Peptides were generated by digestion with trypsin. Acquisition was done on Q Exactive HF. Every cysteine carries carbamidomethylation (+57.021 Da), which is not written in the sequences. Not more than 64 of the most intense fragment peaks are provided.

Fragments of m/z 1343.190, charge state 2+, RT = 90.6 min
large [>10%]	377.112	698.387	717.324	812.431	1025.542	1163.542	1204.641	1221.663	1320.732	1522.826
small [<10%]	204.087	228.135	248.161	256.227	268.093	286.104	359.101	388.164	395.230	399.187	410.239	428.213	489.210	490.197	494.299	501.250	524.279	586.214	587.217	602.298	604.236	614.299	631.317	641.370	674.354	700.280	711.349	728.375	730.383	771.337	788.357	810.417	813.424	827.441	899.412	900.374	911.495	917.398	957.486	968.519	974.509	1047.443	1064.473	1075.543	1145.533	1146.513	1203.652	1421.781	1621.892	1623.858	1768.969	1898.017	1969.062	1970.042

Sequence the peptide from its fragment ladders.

The precursor, m/z 1343.190 with charge state 2+, has neutral mass 2684.365 Da.

Reading the y ions from the C-terminus, with water plus a proton (19.018) as the start:
y2 248.161: +229.143 = tentatively K + T, order unknown
y3 395.230: +147.069 = F
y4 494.299: +99.069 = V
y5 641.370: +147.071 = F
y6 698.387: +57.017 = G
y7 812.431: +114.044 = N
y8 911.495: +99.064 = V
y9 968.519: +57.024 = G
y10 1025.542: +57.023 = G
y12 1221.663: +196.121 = tentatively P + V, order unknown
y13 1320.732: +99.069 = V
y14 1421.781: +101.049 = T
y15 1522.826: +101.045 = T
y16 1621.892: +99.066 = V
y17 1768.969: +147.077 = F
y18 1898.017: +129.048 = E
y19 1969.062: +71.045 = A
Spacing between the final y ion and MH+: 716.31 = an open gap

b ladder from the N-terminus, baseline proton = 1.007:
b? 377.112: +376.105 = an open gap
b? 490.197: +113.085 = L/I
b? 604.236: +114.039 = N
b? 717.324: +113.088 = L/I
b? 788.357: +71.033 = A
b? 917.398: +129.041 = E
b? 1064.473: +147.075 = F
b? 1163.542: +99.069 = V

Together the steps give [376.105 Da]LNLAEFVTTV[196.121 Da]GGVNGFVF[229.143 Da], with each open stretch written as its mass. L = Leu or Ile.

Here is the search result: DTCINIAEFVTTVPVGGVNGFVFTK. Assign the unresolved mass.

376.105 = DTC[+57.0215] (calculated 376.105)
196.121 = PV (calculated 196.121)
229.143 = TK (calculated 229.143)
The whole peptide comes to 2684.352 Da, against 2684.365 measured.

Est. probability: 99%
Fragment assignments: 248.161 [y2 +TK], 395.230 [y3 +F], 494.299 [y4 +V], 641.370 [y5 +F], 698.387 [y6 +G], 812.431 [y7 +N], 911.495 [y8 +V], 968.519 [y9 +G], 1025.542 [y10 +G], 1221.663 [y12 +PV], 1320.732 [y13 +V], 1421.781 [y14 +T], 1522.826 [y15 +T], 1621.892 [y16 +V], 1768.969 [y17 +F], 1898.017 [y18 +E], 1969.062 [y19 +A], 377.112 [b3 +DTC], 490.197 [b4 +I], 604.236 [b5 +N], 717.324 [b6 +I], 788.357 [b7 +A], 917.398 [b8 +E], 1064.473 [b9 +F], 1163.542 [b10 +V], 1203.652 [y12-H2O], 1204.641 [y12-NH3], 359.101 [b3-H2O], 587.217 [b5-NH3], 771.337 [b7-NH3], 900.374 [b8-NH3], 1047.443 [b9-NH3], 1145.533 [b10-H2O], 1146.513 [b10-NH3], 228.135 [internal IN], 388.164 [internal CIN], 410.239 [internal PVGGV], 428.213 [internal NIAE], 489.210 [internal TCIN], 501.250 [internal CINI]